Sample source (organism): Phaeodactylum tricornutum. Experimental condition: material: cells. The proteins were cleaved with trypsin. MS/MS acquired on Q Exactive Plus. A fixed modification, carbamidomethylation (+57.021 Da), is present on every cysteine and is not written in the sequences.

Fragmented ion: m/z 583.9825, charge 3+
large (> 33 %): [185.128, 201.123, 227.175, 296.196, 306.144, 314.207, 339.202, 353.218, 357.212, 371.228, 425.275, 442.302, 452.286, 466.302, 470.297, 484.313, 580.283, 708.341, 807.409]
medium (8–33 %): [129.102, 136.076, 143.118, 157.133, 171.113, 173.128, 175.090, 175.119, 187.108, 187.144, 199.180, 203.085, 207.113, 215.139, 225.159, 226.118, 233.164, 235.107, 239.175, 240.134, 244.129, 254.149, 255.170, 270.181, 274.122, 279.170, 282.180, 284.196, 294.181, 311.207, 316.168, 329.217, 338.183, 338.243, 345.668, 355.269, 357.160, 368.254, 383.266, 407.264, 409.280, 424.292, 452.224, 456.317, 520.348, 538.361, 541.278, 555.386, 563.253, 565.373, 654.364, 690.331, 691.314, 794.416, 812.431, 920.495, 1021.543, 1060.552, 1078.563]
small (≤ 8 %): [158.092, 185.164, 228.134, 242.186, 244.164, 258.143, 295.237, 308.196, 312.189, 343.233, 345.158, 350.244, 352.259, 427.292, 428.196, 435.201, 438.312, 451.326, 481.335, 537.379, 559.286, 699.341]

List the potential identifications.
- IAMAATLGTLVQQNYR: 99%

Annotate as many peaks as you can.
175.119 y1
338.183 y2
452.224 y3
580.283 y4
708.341 y5
807.409 y6
920.495 y7
1021.543 y8
1078.563 y9
185.128 b2
316.168 b3
559.286 b6
158.092 y1-NH3
435.201 y3-NH3
563.253 y4-NH3
691.314 y5-NH3
1060.552 y9-H2O
541.278 b6-H2O
654.364 b7-H2O
812.431 b9-H2O
157.133 a2
226.118 internal AAT-H2O
244.129 internal AAT
274.122 internal AMA
296.196 internal TLV-H2O
314.207 internal TLV
345.158 internal AMAA
357.212 internal AATL
371.228 internal GTLV
136.076 imm Y

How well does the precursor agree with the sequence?
The computed m/z is 583.9821; the error is therefore +0.8 ppm.